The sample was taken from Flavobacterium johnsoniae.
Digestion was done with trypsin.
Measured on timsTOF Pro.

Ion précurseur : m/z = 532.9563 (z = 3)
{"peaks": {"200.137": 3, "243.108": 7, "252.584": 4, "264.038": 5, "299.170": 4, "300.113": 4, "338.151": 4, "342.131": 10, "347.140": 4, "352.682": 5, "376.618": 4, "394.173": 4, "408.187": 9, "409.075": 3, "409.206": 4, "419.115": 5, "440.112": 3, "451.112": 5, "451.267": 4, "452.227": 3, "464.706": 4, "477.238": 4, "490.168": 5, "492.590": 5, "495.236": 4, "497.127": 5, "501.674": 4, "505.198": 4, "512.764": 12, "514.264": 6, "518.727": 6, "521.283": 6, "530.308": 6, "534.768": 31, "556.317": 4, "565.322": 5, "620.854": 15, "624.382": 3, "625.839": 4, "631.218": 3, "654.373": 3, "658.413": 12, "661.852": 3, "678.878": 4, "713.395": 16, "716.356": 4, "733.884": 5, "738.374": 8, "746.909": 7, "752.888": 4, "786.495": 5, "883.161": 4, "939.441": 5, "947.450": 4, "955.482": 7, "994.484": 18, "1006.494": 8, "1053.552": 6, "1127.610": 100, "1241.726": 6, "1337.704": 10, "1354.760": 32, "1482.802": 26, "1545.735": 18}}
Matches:
#1 NGANLPEDKKNQLR [almost certain]
Chemical formula: C66H113N23O23 | Calculated monoisotopic mass: 1595.8380 Da | Error: +5.7 ppm | Matched intensity: 45% | Bonds covered: 9 of 13 | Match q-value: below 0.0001 | Neutral mass: 1595.847 Da
Fragment annotation: 243.108 b3, 299.170 internal ANL, 342.131 internal PED, 451.267 y7++, 452.227 b5-H2O, 530.308 y4, 620.854 y10++, 713.395 y12++, 786.495 y6, 939.441 b9, 1127.610 y9, 1337.704 y11-NH3, 1354.760 y11, 1482.802 y13